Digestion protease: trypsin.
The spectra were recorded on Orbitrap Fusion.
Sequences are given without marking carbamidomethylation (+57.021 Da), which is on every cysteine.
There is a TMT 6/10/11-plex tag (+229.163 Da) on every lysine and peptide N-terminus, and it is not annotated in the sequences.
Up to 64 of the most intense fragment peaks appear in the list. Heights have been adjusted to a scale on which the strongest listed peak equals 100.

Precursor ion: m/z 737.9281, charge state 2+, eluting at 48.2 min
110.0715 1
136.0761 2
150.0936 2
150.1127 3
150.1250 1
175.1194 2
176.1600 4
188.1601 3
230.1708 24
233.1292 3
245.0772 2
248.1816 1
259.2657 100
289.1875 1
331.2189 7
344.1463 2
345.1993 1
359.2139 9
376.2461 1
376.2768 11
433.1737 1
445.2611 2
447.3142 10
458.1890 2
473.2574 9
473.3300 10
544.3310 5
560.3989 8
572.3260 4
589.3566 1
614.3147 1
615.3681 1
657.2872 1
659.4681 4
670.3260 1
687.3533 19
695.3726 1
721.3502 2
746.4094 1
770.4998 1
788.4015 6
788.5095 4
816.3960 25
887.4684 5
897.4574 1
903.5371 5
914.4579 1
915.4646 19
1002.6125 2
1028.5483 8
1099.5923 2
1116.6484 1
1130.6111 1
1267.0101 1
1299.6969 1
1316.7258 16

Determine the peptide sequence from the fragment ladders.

Precursor: m/z 737.9281; charge: 2+; neutral mass: 1473.842 Da.

The y series goes from the C-terminus, and its starting value is water plus a proton (19.018):
y1 376.2768: +357.2590 = K(+229.16)
y2 447.3142: +71.0374 = A
y3 560.3989: +113.0847 = L/I
y4 659.4681: +99.0692 = V
y5 788.5095: +129.0414 = E
y6 903.5371: +115.0276 = D
y7 1002.6125: +99.0754 = V
y8 1116.6484: +114.0359 = N
Going from the last y ion to the whole peptide (MH+): 358.20 = E with the terminal +229.16

b series | from N-terminus | start H+ (1.007):
b1 359.2139: +358.2066 = E with the terminal +229.16
b2 473.2574: +114.0435 = N
b3 572.3260: +99.0686 = V
b4 687.3533: +115.0273 = D
b5 816.3960: +129.0427 = E
b6 915.4646: +99.0686 = V
b7 1028.5483: +113.0837 = L/I
b8 1099.5923: +71.0440 = A
Gap between the last b ion and the whole peptide (MH+, less water): 357.25 = K(+229.16)

With a calculated mass of 1473.844 Da, ENVDEVIAK is the matched peptide. Telling L from I takes more than these masses.

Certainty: firm
Fragment assignments:
m/z 230.1708: tag ion
m/z 245.0772: int DE
m/z 331.2189: a1
m/z 344.1463: int VDE
m/z 359.2139: b1
m/z 376.2768: y1
m/z 445.2611: a2
m/z 447.3142: y2
m/z 458.1890: int NVDE
m/z 473.2574: b2
m/z 544.3310: a3
m/z 560.3989: y3
m/z 572.3260: b3
m/z 659.4681: y4
m/z 670.3260: b4-NH3
m/z 687.3533: b4
m/z 770.4998: y5-H2O
m/z 788.4015: a5
m/z 788.5095: y5
m/z 816.3960: b5
m/z 887.4684: a6
m/z 897.4574: b6-H2O
m/z 903.5371: y6
m/z 915.4646: b6
m/z 1002.6125: y7
m/z 1028.5483: b7
m/z 1099.5923: b8
m/z 1116.6484: y8